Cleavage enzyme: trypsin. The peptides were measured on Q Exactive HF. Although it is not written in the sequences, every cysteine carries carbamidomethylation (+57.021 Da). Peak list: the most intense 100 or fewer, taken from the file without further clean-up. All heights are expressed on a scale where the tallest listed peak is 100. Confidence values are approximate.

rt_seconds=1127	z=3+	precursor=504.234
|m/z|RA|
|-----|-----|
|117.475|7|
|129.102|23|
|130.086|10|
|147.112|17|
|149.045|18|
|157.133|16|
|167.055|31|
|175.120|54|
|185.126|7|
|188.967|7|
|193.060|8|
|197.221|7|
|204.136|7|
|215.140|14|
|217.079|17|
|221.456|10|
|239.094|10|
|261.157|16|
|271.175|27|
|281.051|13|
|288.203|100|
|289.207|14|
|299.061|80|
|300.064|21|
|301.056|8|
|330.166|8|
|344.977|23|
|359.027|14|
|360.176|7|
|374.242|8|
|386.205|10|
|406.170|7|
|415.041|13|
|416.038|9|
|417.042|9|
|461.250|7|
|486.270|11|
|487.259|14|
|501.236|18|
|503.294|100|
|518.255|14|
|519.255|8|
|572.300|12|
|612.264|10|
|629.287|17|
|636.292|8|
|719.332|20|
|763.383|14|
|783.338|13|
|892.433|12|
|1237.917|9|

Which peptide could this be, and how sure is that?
{"KGEADQVM(ox)DM(ox)LGGK": "confident, 99%"}

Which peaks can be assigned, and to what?
129.102 (y1-H2O) | 501.236 (b5) | 629.287 (b6) | 147.112 (y1) | 261.157 (y3) | 783.338 (y7) | 130.086 (y1-NH3) | 386.205 (b4) | 612.264 (b6-NH3) | 374.242 (y4) | 636.292 (y6) | 204.136 (y2)

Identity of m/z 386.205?
The signal at m/z 386.205 corresponds to b4, namely the first 4 residues (KGEA), charge 1+.

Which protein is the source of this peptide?
GMP synthase [glutamine-hydrolyzing] (guaA, Q04JQ8, Streptococcus pneumoniae), residues 265 to 278.